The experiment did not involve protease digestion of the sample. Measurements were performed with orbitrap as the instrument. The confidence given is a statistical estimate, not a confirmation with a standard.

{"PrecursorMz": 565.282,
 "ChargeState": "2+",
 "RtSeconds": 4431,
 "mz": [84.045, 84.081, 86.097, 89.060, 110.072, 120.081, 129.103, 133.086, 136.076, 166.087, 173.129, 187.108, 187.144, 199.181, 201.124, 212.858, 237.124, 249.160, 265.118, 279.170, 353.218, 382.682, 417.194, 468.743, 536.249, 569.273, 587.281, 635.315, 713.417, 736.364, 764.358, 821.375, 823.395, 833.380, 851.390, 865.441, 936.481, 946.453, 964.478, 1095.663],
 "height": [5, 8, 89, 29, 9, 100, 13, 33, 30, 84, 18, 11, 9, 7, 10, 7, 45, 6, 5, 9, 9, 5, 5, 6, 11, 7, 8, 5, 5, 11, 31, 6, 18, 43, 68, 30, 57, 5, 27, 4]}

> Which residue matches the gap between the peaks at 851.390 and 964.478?
Gap 113.088: leucine or isoleucine (L/I), residue mass 113.084.

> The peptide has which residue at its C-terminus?
That is phenylalanine (F).

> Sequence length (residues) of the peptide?
Length: 9 residues.

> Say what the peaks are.
166.087 is y1+, 279.170 is y2+, 865.441 is y7+, 265.118 is b2+, 536.249 is b4+, 635.315 is b5+, 764.358 is b6+, 382.682 is b6++, 851.390 is b7+, 964.478 is b8+, 833.380 is b7-H2O+, 417.194 is b7-H2O++, 946.453 is b8-H2O+, 237.124 is a2+, 736.364 is a6+, 823.395 is a7+, 936.481 is a8+, 173.129 is internal SL-CO, 201.124 is internal SL, 84.045 is immonium E-H2O, 86.097 is immonium L/I, 120.081 is immonium F, 136.076 is immonium Y

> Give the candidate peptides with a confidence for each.
#1 TYDRVESLF	99%

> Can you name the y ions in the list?
y1, y2 and y7.

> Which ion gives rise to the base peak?
You are looking at immonium F at m/z 120.081, which corresponds to the immonium ion of phenylalanine.